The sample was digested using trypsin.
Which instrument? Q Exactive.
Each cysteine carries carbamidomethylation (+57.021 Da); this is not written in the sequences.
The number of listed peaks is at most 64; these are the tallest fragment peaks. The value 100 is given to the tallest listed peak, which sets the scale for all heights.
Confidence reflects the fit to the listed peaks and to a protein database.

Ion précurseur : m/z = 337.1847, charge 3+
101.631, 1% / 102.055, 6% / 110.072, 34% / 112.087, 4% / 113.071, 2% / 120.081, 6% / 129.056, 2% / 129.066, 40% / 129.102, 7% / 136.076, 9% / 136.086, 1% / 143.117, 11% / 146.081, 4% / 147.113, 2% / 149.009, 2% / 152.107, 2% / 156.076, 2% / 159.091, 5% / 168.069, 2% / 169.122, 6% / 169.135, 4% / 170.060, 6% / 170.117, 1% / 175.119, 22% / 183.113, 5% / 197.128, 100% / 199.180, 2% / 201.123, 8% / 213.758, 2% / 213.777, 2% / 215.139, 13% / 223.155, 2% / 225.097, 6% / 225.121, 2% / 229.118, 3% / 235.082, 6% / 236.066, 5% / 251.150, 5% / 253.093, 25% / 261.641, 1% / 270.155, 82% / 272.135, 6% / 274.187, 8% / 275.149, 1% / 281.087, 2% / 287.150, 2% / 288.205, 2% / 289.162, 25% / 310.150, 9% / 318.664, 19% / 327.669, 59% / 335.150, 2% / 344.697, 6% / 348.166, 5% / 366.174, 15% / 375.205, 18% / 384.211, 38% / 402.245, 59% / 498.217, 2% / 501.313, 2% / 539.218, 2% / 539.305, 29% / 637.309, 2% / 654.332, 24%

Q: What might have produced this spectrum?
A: EILDHLNR - 99%

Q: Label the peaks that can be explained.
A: a1 at 102.06; H immonium at 110.07; R-NH3 immonium at 112.09; y1 at 175.12; int(LD-CO) at 201.12; a2 at 215.14; int(HL-CO) at 223.16; int(DH-CO) at 225.10; b2-H2O at 225.12; int(LD) at 229.12; int(HL) at 251.15; int(DH) at 253.09; y4-NH3^2 at 261.64; y4^2 at 270.16; y2-NH3 at 272.14; y2 at 289.16; y5-H2O^2 at 318.66; y5^2 at 327.67; int(LDH) at 366.17; y6-H2O^2 at 375.21; y6^2 at 384.21; y3 at 402.25; y4 at 539.31; y5-NH3 at 637.31; y5 at 654.33

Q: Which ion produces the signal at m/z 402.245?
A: What appears at m/z 402.245 is y3, namely the last 3 residues (LNR), charge 1+.

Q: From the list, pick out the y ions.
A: y1, y2, y3, y4, y5 and y6.